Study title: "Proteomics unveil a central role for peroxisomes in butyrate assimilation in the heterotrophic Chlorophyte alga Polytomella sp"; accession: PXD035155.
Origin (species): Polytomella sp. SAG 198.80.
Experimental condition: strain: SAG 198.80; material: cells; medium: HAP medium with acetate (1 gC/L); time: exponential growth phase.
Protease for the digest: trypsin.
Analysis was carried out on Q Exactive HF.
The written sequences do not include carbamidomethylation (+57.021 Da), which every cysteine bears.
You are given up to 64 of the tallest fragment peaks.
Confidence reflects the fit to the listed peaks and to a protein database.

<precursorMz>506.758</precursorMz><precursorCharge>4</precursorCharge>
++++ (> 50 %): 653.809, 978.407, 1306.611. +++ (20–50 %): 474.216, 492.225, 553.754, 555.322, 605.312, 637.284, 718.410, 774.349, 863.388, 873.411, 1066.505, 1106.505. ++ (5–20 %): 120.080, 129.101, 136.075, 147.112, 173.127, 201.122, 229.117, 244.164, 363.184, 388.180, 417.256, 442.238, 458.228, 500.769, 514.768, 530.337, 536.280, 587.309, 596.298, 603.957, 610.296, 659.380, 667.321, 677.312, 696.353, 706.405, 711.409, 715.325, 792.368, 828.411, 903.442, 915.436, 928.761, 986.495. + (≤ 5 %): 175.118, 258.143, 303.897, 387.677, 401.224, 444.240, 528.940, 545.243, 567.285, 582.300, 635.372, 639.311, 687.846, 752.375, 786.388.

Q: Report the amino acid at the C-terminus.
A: K = lysine.

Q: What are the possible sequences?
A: SLKDADREIYDLIESEK 99%

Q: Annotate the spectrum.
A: 129.101 [y(1)-H2O], 136.075 [immonium Y], 147.112 [y(1)], 173.127 [a(2)], 201.122 [b(2)], 258.143 [b(5)^2], 363.184 [y(3)], 444.240 [b(4)], 458.228 [b(8)^2], 474.216 [y(4)-H2O], 492.225 [y(4)], 514.768 [b(9)^2], 587.309 [y(5)-H2O], 596.298 [b(10)^2], 605.312 [y(5)], 653.809 [b(11)^2], 903.442 [y(15)-H2O^2], 915.436 [b(8)], 1306.611 [b(11)]
Likely co-fragmented peptide: LDISVLVHGEFER (3+), giving 175.118 [y(1)], 229.117 [b(2)], 637.284 [y(5)], 774.349 [y(6)], 873.411 [y(7)], 986.495 [y(8)]